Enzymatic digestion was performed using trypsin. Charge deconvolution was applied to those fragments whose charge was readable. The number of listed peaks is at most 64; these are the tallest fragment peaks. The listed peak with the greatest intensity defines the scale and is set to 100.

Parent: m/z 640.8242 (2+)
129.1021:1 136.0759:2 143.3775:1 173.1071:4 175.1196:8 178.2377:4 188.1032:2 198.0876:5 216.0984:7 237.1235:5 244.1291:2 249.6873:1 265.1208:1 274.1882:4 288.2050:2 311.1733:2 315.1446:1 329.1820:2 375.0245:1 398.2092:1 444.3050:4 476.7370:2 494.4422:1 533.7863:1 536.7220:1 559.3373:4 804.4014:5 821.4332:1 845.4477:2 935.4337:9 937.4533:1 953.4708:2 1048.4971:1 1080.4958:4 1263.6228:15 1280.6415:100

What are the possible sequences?
NTIMFDDIRR (confidence 99%)

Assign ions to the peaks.
175.1196 [y1]; 444.3050 [y3]; 559.3373 [y4]; 821.4332 [y6]; 476.7370 [y7++]; 216.0984 [b2]; 329.1820 [b3]; 804.4014 [y6-NH3]; 935.4337 [y7-NH3]; 198.0876 [b2-H2O]; 311.1733 [b3-H2O]; 188.1032 [a2]; 1280.6415 [precursor]

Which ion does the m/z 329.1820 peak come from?
The peak at m/z 329.1820 comes from b3, that is, the first 3 residues (NTI), charge 1+.

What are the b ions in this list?
b2 and b3.